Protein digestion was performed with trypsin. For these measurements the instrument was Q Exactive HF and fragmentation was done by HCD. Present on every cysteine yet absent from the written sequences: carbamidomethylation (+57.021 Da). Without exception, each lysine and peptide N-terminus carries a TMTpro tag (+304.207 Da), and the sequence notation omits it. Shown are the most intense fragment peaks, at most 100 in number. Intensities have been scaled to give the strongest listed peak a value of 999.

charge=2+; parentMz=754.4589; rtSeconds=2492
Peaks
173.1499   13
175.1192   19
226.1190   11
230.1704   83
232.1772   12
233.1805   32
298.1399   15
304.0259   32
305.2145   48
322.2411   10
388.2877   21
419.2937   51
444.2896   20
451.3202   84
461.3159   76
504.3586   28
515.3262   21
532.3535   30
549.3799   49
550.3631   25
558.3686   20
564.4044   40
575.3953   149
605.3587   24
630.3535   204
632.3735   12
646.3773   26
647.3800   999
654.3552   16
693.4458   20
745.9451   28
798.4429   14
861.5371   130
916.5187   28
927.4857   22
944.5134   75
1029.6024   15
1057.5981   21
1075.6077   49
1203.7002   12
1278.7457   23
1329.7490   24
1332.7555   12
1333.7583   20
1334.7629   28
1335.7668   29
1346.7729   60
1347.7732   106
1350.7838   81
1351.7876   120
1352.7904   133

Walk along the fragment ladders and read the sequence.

The precursor is at m/z 754.4589, its charge is 2+, and its neutral mass is 1506.903 Da.

Take water plus a proton (19.018) as the start and read the y series from the C-terminus:
y1 451.3202: +432.3024 = K(+304.21)
y2 564.4044: +113.0842 = L/I
y3 693.4458: +129.0414 = E
y5 861.5371: +168.0913 = a gap that could be A + P
End of the y ladder to MH+: 646.37 = a gap that could be R + W, after taking off the terminal +304.21

With a proton (1.007) as the starting point, the b ladder from the N-terminus reads:
b1 461.3159: +460.3086 = R with the terminal +304.21
b2 532.3535: +71.0376 = A
b3 647.3800: +115.0265 = D
b(n) 944.5134: +297.1334 = a gap (residues unknown)
b(n) 1057.5981: +113.0847 = L/I
(MH+ - H2O) less the final b ion: 432.30 = K(+304.21)

Putting the steps together: RAD[gap 168.0913]ELK. This is not a full sequence. Any L could be I.

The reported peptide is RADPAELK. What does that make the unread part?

168.0913 = PA (calculated 168.090)
Total: 1506.902 Da calculated, 1506.903 Da from the precursor.

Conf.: confident, 99%
Marked peaks: internal-PAE 298.14; cleaved tag 305.21; y(1) 451.32; b(1) 461.32; a(2) 504.36; b(2)-NH3 515.33; b(2) 532.35; y(2) 564.40; b(3)-NH3 630.35; b(3) 647.38; y(3) 693.45; precursor-NH3++ 745.95; b(5)-NH3 798.44; y(5) 861.54; a(6) 916.52; b(6)-NH3 927.49; b(6) 944.51; a(7) 1029.60; b(7) 1057.60